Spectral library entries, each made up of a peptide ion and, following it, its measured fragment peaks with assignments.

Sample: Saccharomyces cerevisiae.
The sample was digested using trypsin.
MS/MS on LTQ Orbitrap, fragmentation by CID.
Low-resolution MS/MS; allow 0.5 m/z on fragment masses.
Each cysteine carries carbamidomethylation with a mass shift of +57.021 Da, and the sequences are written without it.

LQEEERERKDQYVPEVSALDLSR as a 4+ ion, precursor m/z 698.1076
375.3;7 [y3],
490.4;32 [y4],
534.9;5,
544.0;36 [y10(2+)],
559.4;10,
562.8;8,
568.8;37 [b13(3+)],
597.1;14,
602.9;12,
603.5;31 [y5],
622.1;34,
623.3;10,
626.2;6,
641.4;6,
642.5;7,
644.1;19,
646.0;6,
647.7;6,
661.9;10,
662.8;17,
663.7;5,
667.7;9,
670.8;27,
671.5;62,
674.4;16 [y6],
675.8;5,
677.3;70 [b16(3+)],
679.7;9,
681.9;8,
685.4;5,
686.3;7,
688.5;6,
714.4;6,
720.6;10,
723.9;25,
729.9;48,
732.0;12,
748.5;6,
758.3;12,
761.5;29 [y7],
767.6;50 [b19(3+)],
779.8;20,
780.6;6,
802.8;6,
806.0;20 [b20(3+)],
829.4;11,
843.5;24,
852.6;100 [b13(2+)],
860.6;6,
872.7;11 [b22(3+)],
896.2;8,
909.6;16,
910.5;5,
922.8;17,
944.9;46,
945.8;36,
946.9;5,
965.5;17 [b15(2+)],
966.3;6,
1015.2;35 [b16(2+)],
1035.5;9,
1049.6;7,
1086.7;17 [y10],
1094.2;23 [b18(2+)]
Certainty: almost certain, 99%